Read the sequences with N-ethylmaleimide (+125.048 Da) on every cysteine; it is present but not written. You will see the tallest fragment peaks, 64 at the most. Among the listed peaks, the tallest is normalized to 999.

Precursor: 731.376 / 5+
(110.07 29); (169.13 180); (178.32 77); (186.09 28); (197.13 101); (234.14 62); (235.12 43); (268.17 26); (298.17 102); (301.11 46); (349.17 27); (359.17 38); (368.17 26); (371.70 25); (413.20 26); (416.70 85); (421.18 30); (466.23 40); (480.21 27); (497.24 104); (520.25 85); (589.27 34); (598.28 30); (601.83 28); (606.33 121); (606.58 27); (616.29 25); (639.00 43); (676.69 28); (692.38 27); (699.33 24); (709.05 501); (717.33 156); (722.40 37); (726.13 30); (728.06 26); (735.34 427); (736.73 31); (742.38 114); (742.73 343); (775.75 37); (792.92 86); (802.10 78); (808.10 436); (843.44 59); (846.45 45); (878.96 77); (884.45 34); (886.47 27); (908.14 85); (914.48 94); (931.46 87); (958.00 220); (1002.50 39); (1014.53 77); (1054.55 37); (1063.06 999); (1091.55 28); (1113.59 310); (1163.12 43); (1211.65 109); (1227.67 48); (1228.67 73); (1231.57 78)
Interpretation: HPDAVSQPVANDPVTPLSAATPRPQQVHPSAPSQR
Estimated probability: 0.99
Modifications: none | Elemental formula: C157H250N50O51 | Calculated mass: 3651.8506 Da | Bonds covered: 19 of 34 | Precursor neutral mass: 3651.844 Da
Interpreted peaks: 742.38 y7; 371.70 y7^2; 792.92 y14^2; 843.44 y15^2; 878.96 y16^2; 914.48 y17^2; 958.00 y18^2; 639.00 y18^3; 1014.53 y19^2; 676.69 y19^3; 1063.06 y20^2; 709.05 y20^3; 1113.59 y21^2; 742.73 y21^3; 1163.12 y22^2; 775.75 y22^3; 1211.65 y23^2; 808.10 y23^3; 846.45 y24^3; 884.45 y25^3; 908.14 y26^3; 235.12 b2; 421.18 b4; 520.25 b5; 735.34 b7; 368.17 b7^2; 416.70 b8^2; 931.46 b9; 466.23 b9^2; 1002.50 b10; 1231.57 b12; 616.29 b12^2; 1054.55 y20-17^2; 589.27 b6-18; 717.33 b7-18; 359.17 b7-18^2; 169.13 internal PV-28; 186.09 internal AN; 197.13 internal PV; 268.17 internal PVA; 298.17 internal PVT; 301.11 internal AND; 413.20 internal DPVT; 497.24 internal PVAND; 598.28 internal PDAVSQ; 110.07 imm. H

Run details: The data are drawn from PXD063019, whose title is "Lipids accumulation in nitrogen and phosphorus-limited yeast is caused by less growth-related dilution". Species listed for the study: Yarrowia lipolytica and Rhodotorula toruloides. Conditions of this sample: strain: IFO0880; material: cells; method: label-free data-dependent acquisition, Orbitrap Fusion Lumos. Proteolysis was carried out with trypsin. Fragmentation was carried out by HCD.